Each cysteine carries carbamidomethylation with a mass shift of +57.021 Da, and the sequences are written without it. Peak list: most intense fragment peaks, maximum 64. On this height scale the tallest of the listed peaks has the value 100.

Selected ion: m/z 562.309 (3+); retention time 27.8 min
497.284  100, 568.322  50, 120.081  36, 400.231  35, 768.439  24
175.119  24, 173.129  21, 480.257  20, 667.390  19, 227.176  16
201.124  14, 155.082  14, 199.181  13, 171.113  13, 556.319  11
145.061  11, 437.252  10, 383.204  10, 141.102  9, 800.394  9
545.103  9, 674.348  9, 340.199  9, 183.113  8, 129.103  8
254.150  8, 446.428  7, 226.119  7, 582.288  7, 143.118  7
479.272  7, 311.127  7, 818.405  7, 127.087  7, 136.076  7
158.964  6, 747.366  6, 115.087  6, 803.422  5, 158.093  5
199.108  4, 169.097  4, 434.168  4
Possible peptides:
1. SGGPTSLFAVTVAPPGAR (99%)
PTMs: none; Calculated monoisotopic mass: 1683.8944 Da; Matched intensity: 77%; Protein match: Heterogeneous nuclear ribonucleoprotein U (HNRNPU, A0A9L0RMH2); Residues: 187-204; Neutral mass: 1683.905 Da
Peak assignments: imm(F) (120.08); internal GP-CO (127.09); internal AP-CO (141.10); internal AV-CO (143.12); b2 (145.06); internal GP (155.08); y1-NH3 (158.09); internal AP (169.10); internal AV (171.11); internal SL-CO (173.13); y1 (175.12); internal SL-H2O (183.11); internal PT (199.11); internal SL (201.12); internal PGA (226.12); y4-NH3 (383.20); y4 (400.23); y5-NH3 (480.26); y5 (497.28); y6 (568.32); b7-H2O (582.29); y7 (667.39); b8 (747.37); y8 (768.44); b9-H2O (800.39); b9 (818.41)

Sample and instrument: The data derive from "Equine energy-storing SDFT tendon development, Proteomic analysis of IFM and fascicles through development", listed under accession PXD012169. Biological source: Equus caballus. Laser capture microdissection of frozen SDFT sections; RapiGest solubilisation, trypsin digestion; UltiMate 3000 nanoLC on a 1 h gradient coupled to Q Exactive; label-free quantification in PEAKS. Digest: trypsin. The instrument in this experiment was Q Exactive.